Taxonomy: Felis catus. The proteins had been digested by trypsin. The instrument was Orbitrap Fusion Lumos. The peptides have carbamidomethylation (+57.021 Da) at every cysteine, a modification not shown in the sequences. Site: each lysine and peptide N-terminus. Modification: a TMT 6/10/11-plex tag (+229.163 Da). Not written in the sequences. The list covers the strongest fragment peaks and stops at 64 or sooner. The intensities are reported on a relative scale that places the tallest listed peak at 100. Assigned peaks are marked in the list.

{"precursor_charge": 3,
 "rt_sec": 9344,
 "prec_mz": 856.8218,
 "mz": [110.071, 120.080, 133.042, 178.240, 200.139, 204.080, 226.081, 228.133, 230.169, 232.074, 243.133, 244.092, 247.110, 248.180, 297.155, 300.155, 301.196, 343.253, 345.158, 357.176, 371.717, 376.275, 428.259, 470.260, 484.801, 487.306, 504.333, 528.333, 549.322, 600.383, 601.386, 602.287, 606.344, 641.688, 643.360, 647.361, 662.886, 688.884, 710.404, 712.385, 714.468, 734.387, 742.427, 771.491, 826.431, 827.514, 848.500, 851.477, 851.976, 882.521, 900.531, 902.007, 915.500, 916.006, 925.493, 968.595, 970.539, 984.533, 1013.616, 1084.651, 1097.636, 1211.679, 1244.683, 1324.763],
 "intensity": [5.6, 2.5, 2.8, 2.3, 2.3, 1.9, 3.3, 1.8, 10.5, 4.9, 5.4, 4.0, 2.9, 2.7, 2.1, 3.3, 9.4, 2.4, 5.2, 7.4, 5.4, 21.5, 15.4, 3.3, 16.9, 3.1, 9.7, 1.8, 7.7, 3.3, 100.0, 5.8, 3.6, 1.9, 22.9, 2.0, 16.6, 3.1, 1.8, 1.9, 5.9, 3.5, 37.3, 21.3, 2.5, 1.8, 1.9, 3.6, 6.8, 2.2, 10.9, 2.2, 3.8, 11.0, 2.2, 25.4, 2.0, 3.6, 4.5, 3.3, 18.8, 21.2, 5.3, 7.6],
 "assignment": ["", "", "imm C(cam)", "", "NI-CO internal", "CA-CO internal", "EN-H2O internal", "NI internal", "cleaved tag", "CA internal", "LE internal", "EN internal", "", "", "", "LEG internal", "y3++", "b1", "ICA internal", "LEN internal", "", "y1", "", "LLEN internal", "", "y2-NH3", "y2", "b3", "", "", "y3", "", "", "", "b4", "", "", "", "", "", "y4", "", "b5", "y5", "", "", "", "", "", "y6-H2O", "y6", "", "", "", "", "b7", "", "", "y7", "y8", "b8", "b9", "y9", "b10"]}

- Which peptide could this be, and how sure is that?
  LANDVLLENICALEGLPQK
Confidence: 0.99

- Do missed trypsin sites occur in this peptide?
  Missed cleavages: none.